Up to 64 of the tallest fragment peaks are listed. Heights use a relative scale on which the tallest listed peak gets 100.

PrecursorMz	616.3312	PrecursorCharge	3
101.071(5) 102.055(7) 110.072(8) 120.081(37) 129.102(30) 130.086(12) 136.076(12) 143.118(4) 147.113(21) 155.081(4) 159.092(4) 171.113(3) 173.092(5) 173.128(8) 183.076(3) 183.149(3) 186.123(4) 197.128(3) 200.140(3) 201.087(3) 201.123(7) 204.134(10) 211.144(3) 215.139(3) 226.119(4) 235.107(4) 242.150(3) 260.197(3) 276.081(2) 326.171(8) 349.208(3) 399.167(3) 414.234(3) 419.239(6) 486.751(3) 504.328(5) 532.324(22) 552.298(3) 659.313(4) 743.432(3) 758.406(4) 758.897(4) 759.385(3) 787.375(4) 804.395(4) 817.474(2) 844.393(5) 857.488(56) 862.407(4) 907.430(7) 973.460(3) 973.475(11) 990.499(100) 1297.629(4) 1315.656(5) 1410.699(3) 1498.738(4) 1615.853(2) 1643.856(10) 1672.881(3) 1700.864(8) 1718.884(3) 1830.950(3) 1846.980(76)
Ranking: {"RYVIPLDPFREEQGK": "good"}
Chemical formula: C84H131N23O24
Error: -1.1 ppm
Bond coverage: 6 of 14
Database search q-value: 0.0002
Species: Danio rerio
Observed mass: 1845.972 Da
Order not fixed by the main ion series: R1-V3, P5-D7, P8-E12
Ion assignments:
| m/z | ion |
|---|---|
| 101.071 | Q immonium |
| 102.055 | E immonium |
| 120.081 | F immonium |
| 129.102 | y1-H2O |
| 130.086 | y1-NH3 |
| 136.076 | Y immonium |
| 147.113 | y1 |
| 183.149 | int(IP-CO) |
| 186.123 | y2-H2O |
| 204.134 | y2 |
| 211.144 | int(IP) |
| 326.171 | int(PLD) |
| 419.239 | b3 |
| 486.751 | y8-H2O++ |
| 504.328 | a4 |
| 532.324 | b4 |
| 659.313 | int(PFREE) |
| 758.406 | b12++ |
| 787.375 | int(PFREEQ) |
| 857.488 | b7 |
| 973.475 | y8-NH3 |
| 990.499 | y8 |
| 1315.656 | y11 |
| 1615.853 | a13 |
| 1643.856 | b13 |
| 1672.881 | y14-H2O |
| 1700.864 | b14 |
| 1846.980 | p |

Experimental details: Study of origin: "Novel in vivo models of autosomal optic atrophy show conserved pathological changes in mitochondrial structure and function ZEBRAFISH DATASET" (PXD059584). Species of origin: Danio rerio. The study tests how loss of Opa1, the gene behind autosomal optic atrophy, affects mitochondrial proteins in vivo, using zebrafish opa1 crispant larvae. Heads of opa1 crispant and buffer-injected control larvae at about 123 hours post fertilisation were compared by label-free proteomics. Recorded for this sample: material: larval heads. Cleaved with trypsin. Instrument used: Q Exactive. These are deconvoluted peaks, so an ion of higher charge, the precursor included, can appear at its 1+ m/z.